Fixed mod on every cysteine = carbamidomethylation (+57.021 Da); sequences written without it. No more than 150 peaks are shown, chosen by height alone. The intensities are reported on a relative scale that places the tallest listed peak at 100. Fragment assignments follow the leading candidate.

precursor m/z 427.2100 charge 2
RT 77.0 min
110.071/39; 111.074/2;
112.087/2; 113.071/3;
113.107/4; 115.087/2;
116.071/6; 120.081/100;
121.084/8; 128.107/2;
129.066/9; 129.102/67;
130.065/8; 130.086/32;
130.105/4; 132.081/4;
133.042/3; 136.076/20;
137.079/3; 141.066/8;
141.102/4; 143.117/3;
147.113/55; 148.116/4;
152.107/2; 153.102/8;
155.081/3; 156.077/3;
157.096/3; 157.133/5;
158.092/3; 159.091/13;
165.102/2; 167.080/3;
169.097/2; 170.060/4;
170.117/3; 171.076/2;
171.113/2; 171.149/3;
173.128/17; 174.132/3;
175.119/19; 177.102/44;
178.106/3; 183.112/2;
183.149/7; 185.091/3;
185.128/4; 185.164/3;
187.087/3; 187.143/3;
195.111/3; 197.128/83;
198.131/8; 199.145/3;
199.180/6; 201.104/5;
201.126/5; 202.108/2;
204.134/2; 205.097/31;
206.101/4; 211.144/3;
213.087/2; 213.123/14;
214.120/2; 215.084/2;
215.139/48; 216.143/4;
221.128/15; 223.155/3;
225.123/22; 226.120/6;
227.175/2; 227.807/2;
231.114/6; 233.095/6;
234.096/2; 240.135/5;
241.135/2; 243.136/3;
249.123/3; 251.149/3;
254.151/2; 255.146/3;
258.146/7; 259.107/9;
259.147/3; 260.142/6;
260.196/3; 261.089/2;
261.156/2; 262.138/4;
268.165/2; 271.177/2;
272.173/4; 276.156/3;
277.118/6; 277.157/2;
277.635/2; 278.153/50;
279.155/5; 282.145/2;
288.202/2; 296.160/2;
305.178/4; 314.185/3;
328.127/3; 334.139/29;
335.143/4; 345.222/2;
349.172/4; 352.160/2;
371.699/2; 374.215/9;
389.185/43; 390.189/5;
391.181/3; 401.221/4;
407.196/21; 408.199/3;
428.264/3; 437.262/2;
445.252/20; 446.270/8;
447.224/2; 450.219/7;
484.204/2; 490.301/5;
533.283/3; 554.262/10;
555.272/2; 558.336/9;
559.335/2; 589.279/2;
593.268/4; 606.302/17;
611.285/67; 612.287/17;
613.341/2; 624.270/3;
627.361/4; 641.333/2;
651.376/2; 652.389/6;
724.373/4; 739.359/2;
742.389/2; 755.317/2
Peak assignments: 120.08 -> imm(F); 611.29 -> y5; 129.10 -> y1-H2O; 147.11 -> y1; 278.15 -> y2; 215.14 -> a2; 389.19 -> y3-H2O; 130.09 -> y1-NH3; 334.14 -> internal GFE; 225.12 -> b2-H2O; 407.20 -> y3; 612.29 -> y5 isotope; 554.26 -> y4; 121.08 -> imm(F) isotope; 260.14 -> y2-H2O; 390.19 -> y3-H2O isotope; 279.16 -> y2 isotope; 724.37 -> y6; 335.14 -> internal GFE isotope; 216.14 -> a2 isotope; 130.11 -> y1-H2O isotope; 148.12 -> y1 isotope; 408.20 -> y3 isotope; 243.14 -> b2; 277.64 -> y4(2+); 447.22 -> b4; 282.15 -> b3-H2O
Likeliest peptide: ELGFEMK (confidence 0.99)
PTMs: none | Monoisotopic mass: 852.4051 Da | Precursor mass error: +0.4 ppm | Explained intensity: 46% | Backbone bonds with an ion: 6 of 6 | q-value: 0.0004 | Species: Mus musculus

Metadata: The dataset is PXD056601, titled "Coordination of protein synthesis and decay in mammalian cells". The analysed material came from Mus musculus. Digested with trypsin. The mass spectrometer used was Orbitrap Exploris 480, with HCD as the fragmentation method.